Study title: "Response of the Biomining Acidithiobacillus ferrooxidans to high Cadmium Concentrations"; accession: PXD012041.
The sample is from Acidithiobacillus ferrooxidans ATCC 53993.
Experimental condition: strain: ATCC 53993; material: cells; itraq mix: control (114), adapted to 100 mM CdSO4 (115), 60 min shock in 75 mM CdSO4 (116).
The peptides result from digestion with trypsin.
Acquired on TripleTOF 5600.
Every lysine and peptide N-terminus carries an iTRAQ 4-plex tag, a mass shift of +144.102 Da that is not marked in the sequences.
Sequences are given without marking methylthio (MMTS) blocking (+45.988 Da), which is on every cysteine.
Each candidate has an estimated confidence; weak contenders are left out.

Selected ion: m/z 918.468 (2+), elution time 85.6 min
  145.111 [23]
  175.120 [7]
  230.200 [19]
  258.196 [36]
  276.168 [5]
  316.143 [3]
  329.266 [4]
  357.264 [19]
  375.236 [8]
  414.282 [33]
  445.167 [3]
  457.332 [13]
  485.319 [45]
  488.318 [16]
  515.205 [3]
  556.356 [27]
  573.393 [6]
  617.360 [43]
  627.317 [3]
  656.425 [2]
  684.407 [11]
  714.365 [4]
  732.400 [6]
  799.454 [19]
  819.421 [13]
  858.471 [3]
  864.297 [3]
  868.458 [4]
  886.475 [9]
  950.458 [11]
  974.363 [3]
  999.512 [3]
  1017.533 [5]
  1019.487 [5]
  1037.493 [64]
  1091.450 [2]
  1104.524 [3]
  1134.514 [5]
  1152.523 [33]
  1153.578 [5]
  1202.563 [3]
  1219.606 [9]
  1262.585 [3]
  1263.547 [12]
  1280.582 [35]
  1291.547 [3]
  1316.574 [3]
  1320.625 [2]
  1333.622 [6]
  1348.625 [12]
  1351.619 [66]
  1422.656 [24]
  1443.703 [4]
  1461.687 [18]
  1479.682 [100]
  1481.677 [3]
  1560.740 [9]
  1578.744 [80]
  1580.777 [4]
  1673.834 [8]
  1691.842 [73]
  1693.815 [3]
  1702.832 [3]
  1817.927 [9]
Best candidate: LVGAAQDSMSDEIVTR
Conf.: firm
Close rivals: none in contention
Elemental formula: C73[13C]3H130N21[15N]O28S | Backbone bonds with an ion: 15 of 15 | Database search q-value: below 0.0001 | From protein: DUF1641 domain-containing protein (DN052_09355, A0A2W1K283) | Location: 99-114 | Precursor neutral mass: 1834.921 Da
Fragment assignments: {"y1+ +R": 175.120, "y2+ +T": 276.168, "y3+ +V": 375.236, "y4+ +I": 488.318, "y5+ +E": 617.360, "y6+ +D": 732.400, "y7+ +S": 819.421, "y8+ +M": 950.458, "y9+ +S": 1037.493, "y10+ +D": 1152.523, "y11+ +Q": 1280.582, "y12+ +A": 1351.619, "y13+ +A": 1422.656, "y14+ +G": 1479.682, "y15+ +V": 1578.744, "b1+ +L": 258.196, "b2+ +V": 357.264, "b3+ +G": 414.282, "b4+ +A": 485.319, "b5+ +A": 556.356, "b6+ +Q": 684.407, "b7+ +D": 799.454, "b8+ +S": 886.475, "b9+ +M": 1017.533, "b12+ +SDE": 1348.625, "b13+ +I": 1461.687, "b14+ +V": 1560.740, "y6-H2O+": 714.365, "y9-H2O+": 1019.487, "y10-H2O+": 1134.514, "y11-H2O+": 1262.585, "y11-NH3+": 1263.547, "y12-H2O+": 1333.622, "b8-H2O+": 868.458, "b9-H2O+": 999.512, "b11-NH3+": 1202.563, "b13-H2O+": 1443.703, "a1+": 230.200, "a2+": 329.266, "a6+": 656.425, "a12+": 1320.625, "tag ion": 145.111}